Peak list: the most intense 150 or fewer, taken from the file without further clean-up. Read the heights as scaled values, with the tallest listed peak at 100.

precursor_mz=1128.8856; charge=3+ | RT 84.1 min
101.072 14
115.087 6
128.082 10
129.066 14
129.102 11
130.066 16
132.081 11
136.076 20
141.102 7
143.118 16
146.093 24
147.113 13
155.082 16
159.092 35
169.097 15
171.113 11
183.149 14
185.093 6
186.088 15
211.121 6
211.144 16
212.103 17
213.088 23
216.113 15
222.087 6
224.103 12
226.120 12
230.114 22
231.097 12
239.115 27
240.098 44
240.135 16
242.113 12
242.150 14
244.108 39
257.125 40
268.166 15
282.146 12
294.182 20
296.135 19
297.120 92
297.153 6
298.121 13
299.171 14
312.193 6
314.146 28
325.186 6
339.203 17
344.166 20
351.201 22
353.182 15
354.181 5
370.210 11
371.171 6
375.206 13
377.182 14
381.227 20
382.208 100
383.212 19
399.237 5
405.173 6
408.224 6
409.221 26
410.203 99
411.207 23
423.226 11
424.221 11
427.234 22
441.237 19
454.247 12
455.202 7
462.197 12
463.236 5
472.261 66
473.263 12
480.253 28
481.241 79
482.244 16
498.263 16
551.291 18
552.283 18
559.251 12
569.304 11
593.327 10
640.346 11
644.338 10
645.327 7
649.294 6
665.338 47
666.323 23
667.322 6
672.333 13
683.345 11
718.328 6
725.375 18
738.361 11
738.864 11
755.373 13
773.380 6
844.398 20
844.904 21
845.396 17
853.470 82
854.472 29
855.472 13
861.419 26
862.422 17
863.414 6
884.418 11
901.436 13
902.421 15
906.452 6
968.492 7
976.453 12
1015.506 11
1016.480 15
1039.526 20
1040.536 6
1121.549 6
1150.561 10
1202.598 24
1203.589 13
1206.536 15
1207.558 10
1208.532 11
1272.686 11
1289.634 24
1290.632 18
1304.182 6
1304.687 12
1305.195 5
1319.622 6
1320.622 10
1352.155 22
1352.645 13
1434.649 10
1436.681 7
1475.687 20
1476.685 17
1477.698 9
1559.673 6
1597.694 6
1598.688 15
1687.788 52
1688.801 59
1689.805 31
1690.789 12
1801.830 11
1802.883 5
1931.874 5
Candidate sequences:
- QQGLAANPSGYGPLTELPDWSYADGRPAPPMK | 99%
Mods: none
Chemical formula: C151H226N40O47S
Calculated monoisotopic mass: 3383.6245 Da
Error: +3.1 ppm
Share of listed intensity explained: 64%
Backbone bonds with an ion: 17 of 31
Source protein: Large ribosomal subunit protein mL52 (MRPL52, Q86TS9)
Residues: 30-61
Species: Homo sapiens
Precursor neutral mass: 3383.635 Da
Peak annotations: 410.203 -> b(4)-NH3+, 297.120 -> b(3)-NH3+, 853.470 -> y(8)+, 481.241 -> b(5)-NH3+, 472.261 -> y(4)+, 1688.801 -> y(15)+ isotope, 1687.788 -> y(15)+, 665.338 -> b(7)-H2O+, 240.098 -> b(2)-NH3+, 257.125 -> b(2)+, 159.092 -> imm W, 1689.805 -> y(15)+ 2nd isotope, 854.472 -> y(8)+ isotope, 314.146 -> b(3)+, 480.253 -> b(5)-H2O+, 239.115 -> b(2)-H2O+, 409.221 -> b(4)-H2O+, 1289.634 -> y(12)+, 1202.598 -> y(11)+, 213.088 -> internal-PD, 666.323 -> b(7)-NH3+, 411.207 -> b(4)-NH3+ isotope, 427.234 -> b(4)+, 844.904 -> y(15)++ isotope, 844.398 -> y(15)++, 1039.526 -> y(10)+, 294.182 -> internal-PLT-H2O, 1475.687 -> y(13)+, 136.076 -> imm Y, 296.135 -> b(3)-H2O+, 441.237 -> internal-PLTE, 1290.632 -> y(12)+ isotope, 551.291 -> b(6)-H2O+, 552.283 -> b(6)-NH3+, 1476.685 -> y(13)+ isotope, 212.103 -> internal-NP, 498.263 -> b(5)+, 143.118 -> internal-GL-CO, 211.144 -> internal-PL, 155.082 -> internal-GP, 482.244 -> b(5)-NH3+ isotope, 186.088 -> internal-QG, 169.097 -> internal-PA, 268.166 -> internal-GPL, 101.072 -> a(1)+, 183.149 -> internal-PL-CO, 299.171 -> internal-QGL, 242.150 -> internal-GLA, 147.113 -> y(1)+, 375.206 -> y(3)+, 855.472 -> y(8)+ 2nd isotope, 298.121 -> b(3)-NH3+ isotope, 454.247 -> y(4)-H2O+, 242.113 -> internal-PSG, 231.097 -> internal-TE, 462.197 -> internal-PSGYG, 224.103 -> internal-PSG-H2O, 559.251 -> internal-PSGYGP, 473.263 -> y(4)+ isotope, 171.113 -> internal-GL, 738.864 -> y(13)++ isotope, 640.346 -> y(6)+, 569.304 -> b(6)+, 370.210 -> internal-QGLA, 738.361 -> y(13)++, 129.102 -> y(1)-H2O+, 683.345 -> b(7)+, 1477.698 -> y(13)+ 2nd isotope, 141.102 -> internal-PA-CO, 968.492 -> y(9)+, 645.327 -> y(12)++, 667.322 -> b(7)-NH3+ isotope, 405.173 -> internal-PSGY, 312.193 -> internal-PLT, 185.093 -> internal-PS, 1040.536 -> y(10)+ isotope, 906.452 -> b(10)-H2O+, 399.237 -> a(4)+

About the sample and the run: Sample origin: Homo sapiens. Experimental condition: material: primary macrophages; treatment: influenza A virus infection (H3N2 Udorn); time: 6 h; extract: phosphopeptide enrichment (iron affinity); method: Q Exactive positive DDA top10 HCD, 110 min gradient. Precursors were fragmented using HCD.